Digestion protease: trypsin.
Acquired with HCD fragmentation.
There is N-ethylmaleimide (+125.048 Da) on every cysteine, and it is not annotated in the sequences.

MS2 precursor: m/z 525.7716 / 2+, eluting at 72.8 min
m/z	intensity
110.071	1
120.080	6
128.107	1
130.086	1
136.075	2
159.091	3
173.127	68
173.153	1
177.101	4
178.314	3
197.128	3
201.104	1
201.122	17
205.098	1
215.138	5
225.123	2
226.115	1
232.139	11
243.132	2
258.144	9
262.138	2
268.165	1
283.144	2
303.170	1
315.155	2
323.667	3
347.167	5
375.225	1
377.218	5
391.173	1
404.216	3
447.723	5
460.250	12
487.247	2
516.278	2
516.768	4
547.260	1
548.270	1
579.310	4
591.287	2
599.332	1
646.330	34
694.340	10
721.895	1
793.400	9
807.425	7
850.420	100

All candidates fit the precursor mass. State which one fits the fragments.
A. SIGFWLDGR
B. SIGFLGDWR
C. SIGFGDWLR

Pick A, SIGFWLDGR. Totals of matched b and y ions: 10 for A, 6 for B and 6 for C.

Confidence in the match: 99%
Annotation: y7 850.420, a2 173.127, y5 646.330, b2 201.122, y4 460.250, y2 232.139, b3 258.144, y6 793.400, imm. F 120.080, y3 347.167, int(GF-CO) 177.101, precursor-H2O(2+) 516.768, imm. W 159.091, y5(2+) 323.667, y5-NH3(2+) 315.155, b5 591.287, int(GFW) 391.173, int(GF) 205.098